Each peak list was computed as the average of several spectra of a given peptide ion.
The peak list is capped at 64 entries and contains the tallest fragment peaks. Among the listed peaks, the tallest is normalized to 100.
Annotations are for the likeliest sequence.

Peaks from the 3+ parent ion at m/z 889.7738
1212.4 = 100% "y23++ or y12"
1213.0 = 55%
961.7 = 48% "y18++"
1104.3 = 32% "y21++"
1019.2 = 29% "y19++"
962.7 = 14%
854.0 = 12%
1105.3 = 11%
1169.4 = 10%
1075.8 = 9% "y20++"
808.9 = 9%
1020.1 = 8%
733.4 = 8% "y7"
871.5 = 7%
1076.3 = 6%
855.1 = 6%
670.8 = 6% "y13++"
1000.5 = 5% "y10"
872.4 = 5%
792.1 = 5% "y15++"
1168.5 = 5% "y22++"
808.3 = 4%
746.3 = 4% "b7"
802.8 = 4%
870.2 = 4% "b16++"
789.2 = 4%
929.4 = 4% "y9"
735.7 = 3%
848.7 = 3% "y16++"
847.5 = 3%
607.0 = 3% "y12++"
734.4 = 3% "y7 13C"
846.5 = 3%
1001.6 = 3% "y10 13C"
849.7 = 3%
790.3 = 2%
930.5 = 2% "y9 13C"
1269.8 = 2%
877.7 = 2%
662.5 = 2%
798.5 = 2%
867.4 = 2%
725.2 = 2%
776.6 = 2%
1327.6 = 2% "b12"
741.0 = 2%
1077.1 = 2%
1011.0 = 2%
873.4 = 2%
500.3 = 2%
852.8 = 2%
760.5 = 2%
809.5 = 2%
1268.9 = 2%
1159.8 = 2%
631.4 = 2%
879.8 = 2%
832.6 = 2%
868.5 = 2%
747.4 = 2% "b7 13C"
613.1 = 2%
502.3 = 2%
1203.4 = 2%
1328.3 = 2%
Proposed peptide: MISEGLDPELLEKPDAPVPSGESEK, firm
PTMs: none
Chemical formula: C115H187N27O43S

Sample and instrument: The origin of the sample is Rattus norvegicus. Fragmentation by CID. Fragment m/z values are accurate only to about 0.5.